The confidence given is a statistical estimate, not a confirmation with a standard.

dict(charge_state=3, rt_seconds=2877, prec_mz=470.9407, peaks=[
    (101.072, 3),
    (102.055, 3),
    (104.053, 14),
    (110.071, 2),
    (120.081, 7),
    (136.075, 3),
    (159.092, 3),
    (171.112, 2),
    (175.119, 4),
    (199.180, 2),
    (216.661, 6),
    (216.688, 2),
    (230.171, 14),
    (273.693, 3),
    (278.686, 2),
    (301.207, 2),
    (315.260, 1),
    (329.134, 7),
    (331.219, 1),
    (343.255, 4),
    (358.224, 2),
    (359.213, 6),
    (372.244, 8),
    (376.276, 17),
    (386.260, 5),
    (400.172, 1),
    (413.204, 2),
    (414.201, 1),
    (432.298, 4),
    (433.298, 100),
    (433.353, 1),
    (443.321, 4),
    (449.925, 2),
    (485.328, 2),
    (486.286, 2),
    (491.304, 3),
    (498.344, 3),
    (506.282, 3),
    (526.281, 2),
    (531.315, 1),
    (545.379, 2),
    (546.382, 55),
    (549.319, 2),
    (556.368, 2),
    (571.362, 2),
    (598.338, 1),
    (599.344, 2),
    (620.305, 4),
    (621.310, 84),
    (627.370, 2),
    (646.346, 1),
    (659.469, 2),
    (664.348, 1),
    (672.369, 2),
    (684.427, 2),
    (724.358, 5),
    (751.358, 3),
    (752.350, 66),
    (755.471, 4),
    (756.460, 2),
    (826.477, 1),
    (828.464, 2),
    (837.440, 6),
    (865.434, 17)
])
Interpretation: [+229.1629]-EFDMILGK[+229.1629] - almost certain
Intensity explained: 77%
Bond coverage: 7 of 7
Source protein: Nuclear pore complex protein Nup93 (Nup93, Q66HC5)
Precursor neutral mass: 1409.800 Da
Residues the ladder does not order: none
Peak labels:
E immonium: 102.055
M immonium: 104.053
F immonium: 120.081
int(LG): 171.112
intact tag: 230.171
y3++: 273.693
a1+: 331.219
b1+: 359.213
y1+: 376.276
y2+: 433.298
b2+: 506.282
y3+: 546.382
b3+: 621.310
y4+: 659.469
a4+: 724.358
b4+: 752.350
a5+: 837.440
b5+: 865.434

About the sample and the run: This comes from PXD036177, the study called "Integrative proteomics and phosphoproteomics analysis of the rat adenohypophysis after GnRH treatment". Organism: Rattus norvegicus. Experimental condition: material: adenohypophysis; multiplexed conditions: negative control and GnRH (gonadorelin) treated. Cleaved with trypsin. Acquisition: HCD on Q Exactive HF.